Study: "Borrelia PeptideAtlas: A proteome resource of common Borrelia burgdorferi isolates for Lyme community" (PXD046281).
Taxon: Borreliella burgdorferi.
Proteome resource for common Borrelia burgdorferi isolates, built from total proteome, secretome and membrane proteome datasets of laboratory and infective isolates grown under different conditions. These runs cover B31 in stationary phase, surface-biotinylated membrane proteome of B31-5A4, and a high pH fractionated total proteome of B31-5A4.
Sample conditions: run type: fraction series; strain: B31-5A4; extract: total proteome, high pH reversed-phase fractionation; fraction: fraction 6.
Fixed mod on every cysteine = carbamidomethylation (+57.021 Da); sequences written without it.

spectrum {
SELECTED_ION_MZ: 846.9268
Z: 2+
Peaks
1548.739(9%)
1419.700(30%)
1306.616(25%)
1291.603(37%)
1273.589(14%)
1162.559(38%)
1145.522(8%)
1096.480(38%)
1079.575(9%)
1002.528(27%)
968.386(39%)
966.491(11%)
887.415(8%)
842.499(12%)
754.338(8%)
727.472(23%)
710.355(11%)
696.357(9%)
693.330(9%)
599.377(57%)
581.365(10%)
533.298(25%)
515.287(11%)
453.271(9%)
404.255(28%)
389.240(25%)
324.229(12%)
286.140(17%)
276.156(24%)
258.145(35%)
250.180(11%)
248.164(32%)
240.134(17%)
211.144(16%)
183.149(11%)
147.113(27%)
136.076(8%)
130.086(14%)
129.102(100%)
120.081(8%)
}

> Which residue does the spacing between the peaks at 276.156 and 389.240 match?
The step is 113.084; leucine or isoleucine (L/I) has residue mass 113.084 and matches it.

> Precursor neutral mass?
Evaluating 2 × (m/z − 1.00728) gives 1691.839 Da.

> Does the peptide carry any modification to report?
Yes. Mods: phosphorylation on S2 and phosphorylation on S6.

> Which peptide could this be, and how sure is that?
KS[Phospho]FKIS[Phospho]DKPLLEK (99%)

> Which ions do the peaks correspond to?
129.102 y1-H2O, 599.377 y5, 258.145 y2-H2O, 147.113 y1, 389.240 y3, 276.156 y2, 727.472 y6, 130.086 y1-NH3, 324.229 int(PLL), 842.499 y7, 581.365 y5-H2O, 453.271 int(PLLE), 120.081 imm. F

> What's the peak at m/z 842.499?
It is y7 at m/z 842.499: the last 7 residues (DKPLLEK), charge 1+.

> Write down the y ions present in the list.
y1, y2, y3, y5, y6 and y7.